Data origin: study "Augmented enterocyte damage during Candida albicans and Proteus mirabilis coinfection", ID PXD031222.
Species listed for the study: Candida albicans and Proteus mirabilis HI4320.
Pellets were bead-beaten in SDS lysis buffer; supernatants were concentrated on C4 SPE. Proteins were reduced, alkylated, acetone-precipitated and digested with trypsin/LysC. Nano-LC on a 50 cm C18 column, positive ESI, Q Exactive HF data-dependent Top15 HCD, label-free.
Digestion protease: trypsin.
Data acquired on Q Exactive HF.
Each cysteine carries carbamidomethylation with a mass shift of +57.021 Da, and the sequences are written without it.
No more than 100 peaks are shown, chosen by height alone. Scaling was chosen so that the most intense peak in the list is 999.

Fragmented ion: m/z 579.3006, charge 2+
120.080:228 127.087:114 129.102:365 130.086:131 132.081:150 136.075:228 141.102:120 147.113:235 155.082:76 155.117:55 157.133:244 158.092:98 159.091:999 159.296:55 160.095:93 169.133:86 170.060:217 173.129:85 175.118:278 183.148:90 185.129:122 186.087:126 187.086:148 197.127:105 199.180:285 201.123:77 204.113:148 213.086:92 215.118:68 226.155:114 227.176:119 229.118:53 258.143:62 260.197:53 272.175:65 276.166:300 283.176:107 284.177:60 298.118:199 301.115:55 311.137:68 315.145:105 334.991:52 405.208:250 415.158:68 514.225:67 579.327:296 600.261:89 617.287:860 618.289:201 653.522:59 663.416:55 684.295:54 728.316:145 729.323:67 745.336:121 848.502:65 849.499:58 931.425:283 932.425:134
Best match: LLWQPDETR
Est. probability: 99%
Formula: C52H80N14O16 | Precursor mass error: -0.9 ppm | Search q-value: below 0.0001 | Protein: Undecaprenyl phosphate-alpha-4-amino-4-deoxy-L-arabinose arabinosyl transferase 2 (arnT2, B4ETL9) | Position in protein: 30-38 | Order not shown by the fragments: W3-Q4, P5-D6
Explained peaks: 175.118 (y(1)); 276.166 (y(2)); 405.208 (y(3)); 617.287 (y(5)); 931.425 (y(7)); 227.176 (b(2)); 158.092 (y(1)-NH3); 600.261 (y(5)-NH3); 728.316 (y(6)-NH3); 199.180 (a(2)); 213.086 (PD internal); 315.145 (WQ internal); 159.091 (immonium W); 160.095 (immonium W isotope); 618.289 (y(5) isotope); 729.323 (y(6)-NH3 isotope); 932.425 (y(7) isotope)